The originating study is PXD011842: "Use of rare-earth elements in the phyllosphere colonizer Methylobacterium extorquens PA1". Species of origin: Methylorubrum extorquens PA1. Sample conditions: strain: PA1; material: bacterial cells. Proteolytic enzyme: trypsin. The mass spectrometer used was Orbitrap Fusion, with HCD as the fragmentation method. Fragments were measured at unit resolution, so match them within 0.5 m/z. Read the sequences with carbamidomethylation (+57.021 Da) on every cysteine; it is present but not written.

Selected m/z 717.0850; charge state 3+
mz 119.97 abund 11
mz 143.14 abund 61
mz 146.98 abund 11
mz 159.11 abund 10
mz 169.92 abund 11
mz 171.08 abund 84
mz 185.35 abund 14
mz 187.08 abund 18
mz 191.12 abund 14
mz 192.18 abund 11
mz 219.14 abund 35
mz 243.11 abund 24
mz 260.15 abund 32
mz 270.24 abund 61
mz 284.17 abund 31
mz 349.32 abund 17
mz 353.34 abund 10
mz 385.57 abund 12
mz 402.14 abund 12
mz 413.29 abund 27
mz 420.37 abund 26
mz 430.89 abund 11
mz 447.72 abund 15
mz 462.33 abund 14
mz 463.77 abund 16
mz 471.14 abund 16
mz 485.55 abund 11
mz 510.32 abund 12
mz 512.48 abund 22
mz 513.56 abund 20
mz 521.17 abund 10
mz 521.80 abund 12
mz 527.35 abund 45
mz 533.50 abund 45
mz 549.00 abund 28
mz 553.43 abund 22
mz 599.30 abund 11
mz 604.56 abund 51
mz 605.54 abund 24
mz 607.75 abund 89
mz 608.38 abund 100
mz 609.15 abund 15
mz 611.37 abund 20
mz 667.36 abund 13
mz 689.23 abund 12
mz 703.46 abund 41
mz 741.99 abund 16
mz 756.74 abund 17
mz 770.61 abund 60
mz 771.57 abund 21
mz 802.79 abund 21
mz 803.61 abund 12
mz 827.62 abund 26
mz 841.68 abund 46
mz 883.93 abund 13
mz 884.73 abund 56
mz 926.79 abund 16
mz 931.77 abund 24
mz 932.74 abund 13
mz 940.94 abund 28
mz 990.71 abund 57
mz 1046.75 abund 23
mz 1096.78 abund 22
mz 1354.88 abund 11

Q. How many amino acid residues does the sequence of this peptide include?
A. 20 residues long.

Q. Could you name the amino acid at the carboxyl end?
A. K, lysine.

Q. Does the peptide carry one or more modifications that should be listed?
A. Negative.

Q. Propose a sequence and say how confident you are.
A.
1. AVVIGLNKWDLVADQPGLLK	0.99

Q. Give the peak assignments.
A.
143.14 a2
146.98 y1
159.11 imm(W)
171.08 b2
260.15 y2
270.24 b3
413.29 y4-NH3
510.32 y5-NH3
527.35 y5 or y10²⁺
549.00 b10²⁺
553.43 b6
667.36 b7
741.99 y13²⁺
770.61 y7
771.57 y7 iso1
841.68 y8
883.93 y16²⁺
931.77 y17-H2O²⁺
1096.78 b10
1354.88 y12

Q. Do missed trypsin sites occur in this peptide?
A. Number missed: 1, directly after K8.

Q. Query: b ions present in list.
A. b2, b3, b6, b7 and b10.

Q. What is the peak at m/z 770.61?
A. The peak at m/z 770.61 is y7: the last 7 residues (DQPGLLK), charge 1+.

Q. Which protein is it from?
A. GTPase Der (engA, A0A1S1P018), residues 292 to 311.